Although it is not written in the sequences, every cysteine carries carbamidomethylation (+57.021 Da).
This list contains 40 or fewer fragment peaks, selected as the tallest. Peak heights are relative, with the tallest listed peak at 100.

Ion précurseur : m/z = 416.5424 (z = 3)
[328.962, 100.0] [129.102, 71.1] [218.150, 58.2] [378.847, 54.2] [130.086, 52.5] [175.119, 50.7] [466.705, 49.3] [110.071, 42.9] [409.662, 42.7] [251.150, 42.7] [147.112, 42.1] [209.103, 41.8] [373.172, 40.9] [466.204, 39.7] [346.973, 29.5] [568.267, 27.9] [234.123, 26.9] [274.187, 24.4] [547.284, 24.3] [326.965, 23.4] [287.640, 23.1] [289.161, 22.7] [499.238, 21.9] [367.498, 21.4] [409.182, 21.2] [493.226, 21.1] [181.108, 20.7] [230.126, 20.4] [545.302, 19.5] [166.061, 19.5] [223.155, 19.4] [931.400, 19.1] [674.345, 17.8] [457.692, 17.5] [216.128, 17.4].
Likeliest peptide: LHAHDENNVAK [99%]
Modifications: none
Monoisotopic mass: 1246.6054 Da
Precursor mass error: -0.1 ppm
Share of listed intensity explained: 49%
Bond coverage: 9 of 10
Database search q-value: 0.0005
Peak labels:
| m/z | ion |
|---|---|
| 147.11 | y1 |
| 218.15 | y2 |
| 545.30 | y5 |
| 674.35 | y6 |
| 499.24 | y9++ |
| 378.85 | y10+++ |
| 251.15 | b2 |
| 230.13 | b4++ |
| 287.64 | b5++ |
| 409.18 | b7++ |
| 931.40 | b8 |
| 466.20 | b8++ |
| 129.10 | y1-H2O |
| 130.09 | y1-NH3 |
| 457.69 | b8-NH3++ |
| 223.16 | a2 |
| 110.07 | imm. H |

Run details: Recorded for this sample: material: biological traces on historical clothing; extract: SDS-PAGE single band, trypsin digest. Protease for the digest: trypsin. Note that the instrument was Orbitrap Astral.